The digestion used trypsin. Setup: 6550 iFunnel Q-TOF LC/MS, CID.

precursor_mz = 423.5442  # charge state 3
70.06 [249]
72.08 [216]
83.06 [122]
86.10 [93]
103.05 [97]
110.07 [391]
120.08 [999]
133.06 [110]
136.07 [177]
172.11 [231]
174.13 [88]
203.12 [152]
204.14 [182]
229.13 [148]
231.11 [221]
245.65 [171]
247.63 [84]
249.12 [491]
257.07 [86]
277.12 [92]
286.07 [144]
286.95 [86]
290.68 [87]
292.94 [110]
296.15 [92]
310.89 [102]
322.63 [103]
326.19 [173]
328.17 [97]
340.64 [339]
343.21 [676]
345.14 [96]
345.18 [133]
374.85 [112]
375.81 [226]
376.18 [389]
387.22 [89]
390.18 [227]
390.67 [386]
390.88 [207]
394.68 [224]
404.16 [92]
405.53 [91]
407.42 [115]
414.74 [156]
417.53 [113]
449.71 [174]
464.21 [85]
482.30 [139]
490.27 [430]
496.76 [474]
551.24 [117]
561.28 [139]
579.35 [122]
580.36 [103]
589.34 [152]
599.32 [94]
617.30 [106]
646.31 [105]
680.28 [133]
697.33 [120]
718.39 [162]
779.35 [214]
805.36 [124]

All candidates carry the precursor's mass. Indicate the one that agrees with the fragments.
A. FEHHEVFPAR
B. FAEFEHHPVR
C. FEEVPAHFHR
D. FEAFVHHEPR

The answer is A. Matched b and y fragment ions: 13 for A, 1 for B, 3 for C and 3 for D.

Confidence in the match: near certain, 99%
Matched peaks: 70.06 = Imm-P | 72.08 = Imm-V | 110.07 = Imm-H | 120.08 = Imm-F | 229.13 = y2-NH3 | 245.65 = y4^2 | 249.12 = a2 | 277.12 = b2 | 326.19 = y3-NH3 | 340.64 = b5^2 | 343.21 = y3 | 390.18 = b6^2 | 404.16 = internal EHH | 417.53 = parent-H2O^3 | 490.27 = y4 | 496.76 = y8^2 | 551.24 = b4 | 561.28 = y9^2 | 589.34 = y5 | 680.28 = b5 | 718.39 = y6 | 779.35 = b6